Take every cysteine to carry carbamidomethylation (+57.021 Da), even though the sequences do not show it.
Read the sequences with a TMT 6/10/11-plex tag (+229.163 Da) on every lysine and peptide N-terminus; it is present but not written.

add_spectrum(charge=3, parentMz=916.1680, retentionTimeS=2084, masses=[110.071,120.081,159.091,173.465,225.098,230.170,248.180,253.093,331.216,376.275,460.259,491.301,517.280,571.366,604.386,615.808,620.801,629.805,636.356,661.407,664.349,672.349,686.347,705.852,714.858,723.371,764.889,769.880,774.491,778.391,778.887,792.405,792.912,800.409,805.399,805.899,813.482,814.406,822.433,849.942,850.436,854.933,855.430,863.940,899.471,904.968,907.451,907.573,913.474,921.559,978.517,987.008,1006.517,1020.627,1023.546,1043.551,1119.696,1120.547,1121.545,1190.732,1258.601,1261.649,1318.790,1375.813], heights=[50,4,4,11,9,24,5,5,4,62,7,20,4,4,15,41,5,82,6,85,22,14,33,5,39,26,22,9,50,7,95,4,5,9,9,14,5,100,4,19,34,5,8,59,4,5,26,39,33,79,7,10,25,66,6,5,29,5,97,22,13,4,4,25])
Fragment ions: 376.275 [y(1) +K], 491.301 [y(2) +D], 604.386 [y(3) +L], 661.407 [y(4) +G], 774.491 [y(5) +L], 921.559 [y(6) +F], 1020.627 [y(7) +V], 1119.696 [y(8) +V], 1190.732 [y(9) +A], 1318.790 [y(10) +Q], 1375.813 [y(11) +G], 813.482 [y(13)^2 +HL], 331.216 [b(1) +T], 460.259 [b(2) +E], 517.280 [b(3) +G], 664.349 [b(4) +F], 850.436 [b(5) +W], 907.451 [b(6) +G], 1006.517 [b(7) +V], 1121.545 [b(8) +D], 1258.601 [b(9) +H], 629.805 [b(9)^2], 686.347 [b(10)^2 +L], 714.858 [b(11)^2 +G], 778.887 [b(12)^2 +Q], 814.406 [b(13)^2 +A], 863.940 [b(14)^2 +V], 913.474 [b(15)^2 +V], 987.008 [b(16)^2 +F], 1043.551 [b(17)^2 +L], 620.801 [b(9)-18^2], 705.852 [b(11)-18^2], 769.880 [b(12)-18^2], 805.399 [b(13)-18^2], 805.899 [b(13)-17^2], 854.933 [b(14)-18^2], 855.430 [b(14)-17^2], 904.968 [b(15)-17^2], 636.356 [a(4)], 822.433 [a(5)], 978.517 [a(7)], 225.098 [DH-28 internal], 253.093 [DH internal], 110.071 [H immonium], 120.081 [F immonium], 159.091 [W immonium], 230.170 [tag ion]
Possible peptides:
1. TEGFWGVDHLGQAVVFLGLDK (prob. 0.99)
Modifications: only the fixed ones
Molecular formula: C123[13C]8H198N28[15N]2O34
Calculated monoisotopic mass: 2745.4896 Da
Matched intensity: 85%
Protein's organism: Chaetomium thermophilum
Neutral mass: 2745.482 Da

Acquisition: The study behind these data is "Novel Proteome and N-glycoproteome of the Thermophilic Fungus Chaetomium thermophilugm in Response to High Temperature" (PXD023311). Sample organism: Thermochaetoides thermophila. Experimental condition: strain: CGMCC 3.17990; material: mycelium; medium: CCM medium; time: 3 days growth; temperature: 30, 50 and 55 °C mixed in one TMT set; fraction: 15. Peptides were produced with trypsin as the protease. MS/MS on Q Exactive Plus, fragmentation by HCD.